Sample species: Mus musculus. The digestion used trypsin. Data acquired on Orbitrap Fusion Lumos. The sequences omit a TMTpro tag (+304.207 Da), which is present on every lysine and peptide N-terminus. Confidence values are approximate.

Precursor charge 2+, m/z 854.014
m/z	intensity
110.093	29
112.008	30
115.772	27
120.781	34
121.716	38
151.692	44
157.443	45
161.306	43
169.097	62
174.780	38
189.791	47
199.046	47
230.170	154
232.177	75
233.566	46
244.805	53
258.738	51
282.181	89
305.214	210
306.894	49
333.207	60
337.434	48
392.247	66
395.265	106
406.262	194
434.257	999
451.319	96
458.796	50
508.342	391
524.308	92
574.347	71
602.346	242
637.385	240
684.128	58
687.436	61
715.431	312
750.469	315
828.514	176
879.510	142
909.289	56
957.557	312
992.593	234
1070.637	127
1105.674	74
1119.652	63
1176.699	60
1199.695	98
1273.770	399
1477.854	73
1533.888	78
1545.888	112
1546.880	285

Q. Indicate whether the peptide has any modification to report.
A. No reportable modification.

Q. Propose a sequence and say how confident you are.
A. EPALLELEGK
Est. probability: 99%

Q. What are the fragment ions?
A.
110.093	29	?
112.008	30	?
115.772	27	?
120.781	34	?
121.716	38	?
151.692	44	?
157.443	45	?
161.306	43	?
169.097	62	PA internal
174.780	38	?
189.791	47	?
199.046	47	?
230.170	154	?
232.177	75	?
233.566	46	?
244.805	53	?
258.738	51	?
282.181	89	PAL internal
305.214	210	tag ion
306.894	49	?
333.207	60	?
337.434	48	?
392.247	66	?
395.265	106	PALL internal
406.262	194	a1
434.257	999	b1
451.319	96	y1
458.796	50	?
508.342	391	y2
524.308	92	PALLE internal
574.347	71	a3
602.346	242	b3
637.385	240	y3
684.128	58	?
687.436	61	a4
715.431	312	b4
750.469	315	y4
828.514	176	b5
879.510	142	y5
909.289	56	?
957.557	312	b6
992.593	234	y6
1070.637	127	b7
1105.674	74	y7
1119.652	63	?
1176.699	60	?
1199.695	98	b8
1273.770	399	y9
1477.854	73	?
1533.888	78	?
1545.888	112	?
1546.880	285	?

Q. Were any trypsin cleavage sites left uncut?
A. No.

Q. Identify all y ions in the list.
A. y1, y2, y3, y4, y5, y6, y7 and y9.

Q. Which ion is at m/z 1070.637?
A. Identity of m/z 1070.637: b7 - the first 7 residues (EPALLEL), charge 1+.

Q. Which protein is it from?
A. Adenylyl cyclase-associated protein 1 (Cap1, P40124), residues 317 to 326.